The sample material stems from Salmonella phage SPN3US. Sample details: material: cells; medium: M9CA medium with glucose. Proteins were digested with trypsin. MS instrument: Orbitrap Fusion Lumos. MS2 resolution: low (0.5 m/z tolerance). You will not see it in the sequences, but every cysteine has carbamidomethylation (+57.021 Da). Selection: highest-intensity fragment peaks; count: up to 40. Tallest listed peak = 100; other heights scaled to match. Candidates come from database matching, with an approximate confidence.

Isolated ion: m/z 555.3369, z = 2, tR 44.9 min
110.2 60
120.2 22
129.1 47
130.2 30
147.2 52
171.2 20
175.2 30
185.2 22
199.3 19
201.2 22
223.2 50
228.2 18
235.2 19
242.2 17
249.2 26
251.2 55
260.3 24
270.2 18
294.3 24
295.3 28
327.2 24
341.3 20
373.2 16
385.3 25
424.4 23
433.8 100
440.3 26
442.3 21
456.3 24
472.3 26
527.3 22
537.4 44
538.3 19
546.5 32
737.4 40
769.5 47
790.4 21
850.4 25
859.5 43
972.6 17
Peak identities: 147.2 -> y1; 260.3 -> y2; 373.2 -> y3; 859.5 -> y8; 972.6 -> y9; 251.2 -> b2; 737.4 -> b7; 850.4 -> b8; 129.1 -> y1-H2O; 242.2 -> y2-H2O; 223.2 -> a2; 294.3 -> a3 or y5++; 546.5 -> precursor-H2O++
Possible sequences:
- HLANSTLLIK: high, 99%
Modifications: none; Precursor error: -1.1 ppm; Share of listed intensity explained: 36%; Cleavages seen: 5 of 9; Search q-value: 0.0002; Observed mass: 1108.659 Da